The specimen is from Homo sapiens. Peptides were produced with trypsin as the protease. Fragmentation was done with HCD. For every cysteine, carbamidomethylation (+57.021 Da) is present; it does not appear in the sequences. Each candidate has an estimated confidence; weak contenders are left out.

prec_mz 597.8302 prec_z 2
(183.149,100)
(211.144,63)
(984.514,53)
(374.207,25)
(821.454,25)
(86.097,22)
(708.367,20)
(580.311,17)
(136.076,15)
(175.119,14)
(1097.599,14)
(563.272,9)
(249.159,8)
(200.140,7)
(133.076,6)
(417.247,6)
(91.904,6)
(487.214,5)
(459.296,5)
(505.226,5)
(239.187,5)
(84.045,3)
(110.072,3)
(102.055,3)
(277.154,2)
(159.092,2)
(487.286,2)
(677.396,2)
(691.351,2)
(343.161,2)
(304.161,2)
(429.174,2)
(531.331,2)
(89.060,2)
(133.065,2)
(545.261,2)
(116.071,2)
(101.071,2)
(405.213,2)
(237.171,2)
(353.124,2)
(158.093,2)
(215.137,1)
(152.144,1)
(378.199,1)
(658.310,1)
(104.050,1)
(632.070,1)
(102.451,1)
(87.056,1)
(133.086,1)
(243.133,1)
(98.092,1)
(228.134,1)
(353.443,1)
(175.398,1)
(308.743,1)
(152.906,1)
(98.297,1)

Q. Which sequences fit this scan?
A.
1. PLYLQYLER: near certain, 99%

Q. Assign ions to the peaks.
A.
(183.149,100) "a_2"
(211.144,63) "b_2"
(984.514,53) "y_7"
(374.207,25) "b_3"
(821.454,25) "y_6"
(86.097,22) "immonium L/I"
(708.367,20) "y_5"
(580.311,17) "y_4"
(136.076,15) "immonium Y"
(175.119,14) "y_1"
(1097.599,14) "y_8"
(563.272,9) "none"
(249.159,8) "internal-LY-CO"
(200.140,7) "none"
(133.076,6) "none"
(417.247,6) "y_3"
(91.904,6) "none"
(487.214,5) "none"
(459.296,5) "a_4"
(505.226,5) "none"
(239.187,5) "none"
(84.045,3) "immonium E-H2O"
(110.072,3) "none"
(102.055,3) "immonium E"
(277.154,2) "internal-LY"
(159.092,2) "none"
(487.286,2) "b_4"
(677.396,2) "none"
(691.351,2) "none"
(343.161,2) "none"
(304.161,2) "y_2"
(429.174,2) "none"
(531.331,2) "none"
(89.060,2) "none"
(133.065,2) "none"
(545.261,2) "none"
(116.071,2) "none"
(101.071,2) "immonium Q"
(405.213,2) "internal-YLQ"
(237.171,2) "none"
(353.124,2) "none"
(158.093,2) "y_1-NH3"
(215.137,1) "internal-LE-CO"
(152.144,1) "none"
(378.199,1) "none"
(658.310,1) "none"
(104.050,1) "none"
(632.070,1) "none"
(102.451,1) "none"
(87.056,1) "none"
(133.086,1) "none"
(243.133,1) "internal-LE"
(98.092,1) "none"
(228.134,1) "none"
(353.443,1) "none"
(175.398,1) "none"
(308.743,1) "none"
(152.906,1) "none"
(98.297,1) "none"

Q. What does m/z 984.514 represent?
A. m/z 984.514 is assigned as y_7, that is, the last 7 residues (YLQYLER), charge 1+.

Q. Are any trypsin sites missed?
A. None present.

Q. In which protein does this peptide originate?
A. Chromatin-remodeling ATPase INO80 (INO80, Q9ULG1), residues 19 to 27.

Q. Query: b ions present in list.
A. b2, b3 and b4.